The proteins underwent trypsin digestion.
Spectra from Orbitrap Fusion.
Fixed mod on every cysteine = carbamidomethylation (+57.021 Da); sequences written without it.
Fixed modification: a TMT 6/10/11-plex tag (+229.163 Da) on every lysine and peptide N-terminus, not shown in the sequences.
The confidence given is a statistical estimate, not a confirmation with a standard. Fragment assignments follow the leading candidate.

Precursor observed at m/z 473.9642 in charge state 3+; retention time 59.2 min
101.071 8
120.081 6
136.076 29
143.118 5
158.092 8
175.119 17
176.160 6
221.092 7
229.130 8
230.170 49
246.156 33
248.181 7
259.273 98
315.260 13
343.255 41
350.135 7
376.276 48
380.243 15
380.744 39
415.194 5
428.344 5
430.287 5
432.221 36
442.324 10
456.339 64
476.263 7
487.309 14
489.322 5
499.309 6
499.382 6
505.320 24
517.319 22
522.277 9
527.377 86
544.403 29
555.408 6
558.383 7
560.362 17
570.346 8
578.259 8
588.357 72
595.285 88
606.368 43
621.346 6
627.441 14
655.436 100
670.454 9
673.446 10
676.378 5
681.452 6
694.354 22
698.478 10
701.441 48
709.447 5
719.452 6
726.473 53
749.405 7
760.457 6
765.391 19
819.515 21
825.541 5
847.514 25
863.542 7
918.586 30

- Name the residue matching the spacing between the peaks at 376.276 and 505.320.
  Gap: 129.044 | Match: glutamate (E) | Residue mass: 129.043

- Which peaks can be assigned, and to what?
  588.36 b4; 230.17 tag ion; 376.28 y1; 701.44 b5; 606.37 y3; 343.26 b1; 505.32 y2; 517.32 b3; 560.36 a4; 487.31 y2-18; 315.26 a1; 673.45 a5; 570.35 b4-18; 719.45 y4; 499.31 b3-18; 430.29 b2; 489.32 a3

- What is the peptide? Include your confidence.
  ISSALITEK
Conf.: 99%
Likely interfering peptide: LLAQAVYGEAR (3+), giving 175.12 y1; 246.16 y2; 432.22 y4; 456.34 b2; 527.38 b3; 595.29 y5; 655.44 b4; 694.35 y6; 726.47 b5; 765.39 y7; 825.54 b6